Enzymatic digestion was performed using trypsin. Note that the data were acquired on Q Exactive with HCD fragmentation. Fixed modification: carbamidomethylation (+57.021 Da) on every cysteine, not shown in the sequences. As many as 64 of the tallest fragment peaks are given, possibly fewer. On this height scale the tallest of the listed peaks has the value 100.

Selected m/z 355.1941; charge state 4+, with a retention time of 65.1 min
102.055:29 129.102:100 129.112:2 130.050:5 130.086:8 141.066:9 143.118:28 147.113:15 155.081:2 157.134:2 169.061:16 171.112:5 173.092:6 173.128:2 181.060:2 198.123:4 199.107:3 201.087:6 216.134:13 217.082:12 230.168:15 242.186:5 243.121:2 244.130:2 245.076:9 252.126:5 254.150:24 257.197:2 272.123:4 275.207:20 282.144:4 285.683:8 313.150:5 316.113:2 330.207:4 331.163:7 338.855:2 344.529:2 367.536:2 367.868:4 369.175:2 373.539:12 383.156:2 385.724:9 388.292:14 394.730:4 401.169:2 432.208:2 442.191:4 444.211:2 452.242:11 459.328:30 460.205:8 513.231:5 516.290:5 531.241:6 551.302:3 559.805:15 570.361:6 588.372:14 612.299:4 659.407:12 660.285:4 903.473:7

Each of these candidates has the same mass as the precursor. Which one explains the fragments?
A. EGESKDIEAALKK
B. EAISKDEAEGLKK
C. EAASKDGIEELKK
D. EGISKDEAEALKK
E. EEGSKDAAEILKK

Which one? D, EGISKDEAEALKK.

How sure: almost certain
Assigned peaks:
y1-H2O: 129.102
y4: 459.328
a1: 102.055
internal GI-CO: 143.118
y2: 275.207
b2-H2O: 169.061
y1: 147.113
y4(2+): 230.168
y10(2+): 559.805
y3: 388.292
y5: 588.372
internal SK: 216.134
y10(3+): 373.539
y6: 659.407
internal DE-CO: 217.082
y8(2+): 452.242
internal DE: 245.076
y7-H2O(2+): 385.724
y5-H2O(2+): 285.683
y1-NH3: 130.086
internal SKDE: 460.205
y8: 903.473
internal SKD: 331.163
internal EA-CO: 173.092
y5-H2O: 570.361
internal EA: 201.087
internal LK: 242.186
internal GI: 171.112
y9(2+): 516.290
internal SKD-H2O: 313.150
internal SK-H2O: 198.123
b3-H2O: 282.144
y6(2+): 330.207
b6-H2O: 612.299
internal AEA: 272.123
y7(2+): 394.730
b4-H2O: 369.175
internal DEA: 316.113
internal KD: 244.130
internal EAEA: 401.169
y2-H2O: 257.197
internal KDEA: 444.211
y9(3+): 344.529